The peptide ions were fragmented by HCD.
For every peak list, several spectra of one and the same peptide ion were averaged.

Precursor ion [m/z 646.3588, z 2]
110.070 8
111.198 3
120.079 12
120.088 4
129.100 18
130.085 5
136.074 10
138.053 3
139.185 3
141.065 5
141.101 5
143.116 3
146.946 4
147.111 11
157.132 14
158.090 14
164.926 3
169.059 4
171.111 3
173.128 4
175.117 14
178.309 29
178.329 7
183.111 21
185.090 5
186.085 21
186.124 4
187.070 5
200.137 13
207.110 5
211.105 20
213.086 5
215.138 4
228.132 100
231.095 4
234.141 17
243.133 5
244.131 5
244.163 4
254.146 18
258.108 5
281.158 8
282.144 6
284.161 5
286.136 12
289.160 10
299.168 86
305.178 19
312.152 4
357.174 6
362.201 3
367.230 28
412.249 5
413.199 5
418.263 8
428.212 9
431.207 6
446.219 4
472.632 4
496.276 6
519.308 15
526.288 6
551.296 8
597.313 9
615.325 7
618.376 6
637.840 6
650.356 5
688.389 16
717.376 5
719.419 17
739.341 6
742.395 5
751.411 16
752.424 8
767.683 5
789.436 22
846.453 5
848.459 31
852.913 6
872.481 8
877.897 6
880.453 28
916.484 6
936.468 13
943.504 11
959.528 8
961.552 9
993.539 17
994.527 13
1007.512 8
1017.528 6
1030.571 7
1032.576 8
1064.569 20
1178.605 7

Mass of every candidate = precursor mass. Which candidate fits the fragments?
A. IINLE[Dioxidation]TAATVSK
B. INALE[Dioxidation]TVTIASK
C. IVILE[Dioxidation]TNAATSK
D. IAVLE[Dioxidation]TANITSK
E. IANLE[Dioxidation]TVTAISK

The peptide is INALE[Dioxidation]TVTIASK (B).

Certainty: 99%
Fragment assignments: 147.111 [y1], 234.141 [y2], 305.178 [y3], 418.263 [y4], 519.308 [y5], 618.376 [y6], 719.419 [y7], 880.453 [y8], 993.539 [y9], 1064.569 [y10], 1178.605 [y11], 228.132 [b2], 299.168 [b3], 412.249 [b4], 129.100 [y1-H2O], 130.085 [y1-NH3], 211.105 [b2-NH3], 281.158 [b3-H2O], 282.144 [b3-NH3], 200.137 [a2], 637.840 [p-NH3++], 994.527 [y9 13C]